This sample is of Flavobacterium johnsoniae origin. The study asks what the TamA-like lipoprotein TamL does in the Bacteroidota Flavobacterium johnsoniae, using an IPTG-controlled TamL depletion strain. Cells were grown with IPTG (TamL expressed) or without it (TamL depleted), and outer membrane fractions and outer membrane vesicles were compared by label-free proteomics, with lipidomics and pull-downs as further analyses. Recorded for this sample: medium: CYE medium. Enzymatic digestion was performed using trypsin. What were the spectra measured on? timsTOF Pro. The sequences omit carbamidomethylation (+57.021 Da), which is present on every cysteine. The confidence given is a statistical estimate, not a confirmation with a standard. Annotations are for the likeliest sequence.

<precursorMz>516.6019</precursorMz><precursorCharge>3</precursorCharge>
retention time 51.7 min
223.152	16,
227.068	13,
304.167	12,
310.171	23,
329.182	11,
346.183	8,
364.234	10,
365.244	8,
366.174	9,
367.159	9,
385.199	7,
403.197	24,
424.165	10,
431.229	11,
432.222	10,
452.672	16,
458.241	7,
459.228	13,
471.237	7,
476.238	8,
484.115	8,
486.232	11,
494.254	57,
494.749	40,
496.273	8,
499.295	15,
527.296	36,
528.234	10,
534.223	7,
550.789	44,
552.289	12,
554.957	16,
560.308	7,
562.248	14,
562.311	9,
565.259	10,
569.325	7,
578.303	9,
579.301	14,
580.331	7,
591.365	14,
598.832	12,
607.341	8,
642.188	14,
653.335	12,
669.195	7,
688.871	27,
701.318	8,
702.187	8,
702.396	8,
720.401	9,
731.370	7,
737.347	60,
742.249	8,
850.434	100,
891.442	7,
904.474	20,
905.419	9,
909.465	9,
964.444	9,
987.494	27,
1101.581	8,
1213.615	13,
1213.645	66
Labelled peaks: 310.17 -> y2 +YK | 494.25 -> y4 +PS | 737.35 -> y7 +GGE | 850.43 -> y8 +I | 987.49 -> y9 +H | 550.79 -> y10^2+ +L | 1213.65 -> y11 +I | 607.34 -> y11^2+ | 688.87 -> y12^2+ +Y | 364.23 -> ILH internal | 527.30 -> YILH internal
Assignment: GNYILHIGGEPSYK - confident
Chemical formula: C71H106N18O21
Monoisotopic mass: 1546.7780 Da
Precursor error: +3.8 ppm
Explained intensity: 44%
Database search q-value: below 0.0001
Source protein: Candidate alpha-glycosyltransferase Glycosyltransferase family 4 (Fjoh_0340, A5FN35)
Protein positions: 186-199
Species: Flavobacterium johnsoniae